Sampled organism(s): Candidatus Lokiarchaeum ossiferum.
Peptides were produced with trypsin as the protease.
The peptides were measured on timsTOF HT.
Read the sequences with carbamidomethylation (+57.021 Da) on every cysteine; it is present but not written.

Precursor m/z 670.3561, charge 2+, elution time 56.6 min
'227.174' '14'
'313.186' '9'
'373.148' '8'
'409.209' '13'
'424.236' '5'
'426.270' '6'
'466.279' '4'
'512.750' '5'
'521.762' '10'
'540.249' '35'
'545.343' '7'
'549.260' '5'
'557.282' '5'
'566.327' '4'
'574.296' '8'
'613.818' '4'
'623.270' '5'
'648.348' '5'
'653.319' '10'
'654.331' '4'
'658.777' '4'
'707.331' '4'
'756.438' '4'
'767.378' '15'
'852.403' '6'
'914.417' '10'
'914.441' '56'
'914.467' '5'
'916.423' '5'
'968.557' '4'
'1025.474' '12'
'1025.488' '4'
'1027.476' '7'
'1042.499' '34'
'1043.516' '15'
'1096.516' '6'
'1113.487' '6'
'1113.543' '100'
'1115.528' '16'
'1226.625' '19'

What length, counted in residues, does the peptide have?
It has 11 residues.

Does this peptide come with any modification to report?
None to report.

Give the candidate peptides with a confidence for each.
ILAQFNLMFDK
Confidence in the match: 99%

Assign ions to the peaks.
y9 1113.543
y7 914.441
y4 540.249
y8 1042.499
y10 1226.625
y6 767.378
b2 227.174
y3 409.209
y8-NH3 1025.474
y8++ 521.762
internal LAQ 313.186
y9-NH3 1096.516
b4 426.270
y8-H2O++ 512.750
b8-NH3 914.467
y9++ 557.282
y10++ 613.818

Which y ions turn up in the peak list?
y3, y4, y6, y7, y8, y9 and y10.

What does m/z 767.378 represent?
The ion at m/z 767.378 is y6, corresponding to the last 6 residues (NLMFDK), charge 1+.

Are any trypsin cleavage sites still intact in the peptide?
There are none.

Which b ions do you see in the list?
b2 and b4.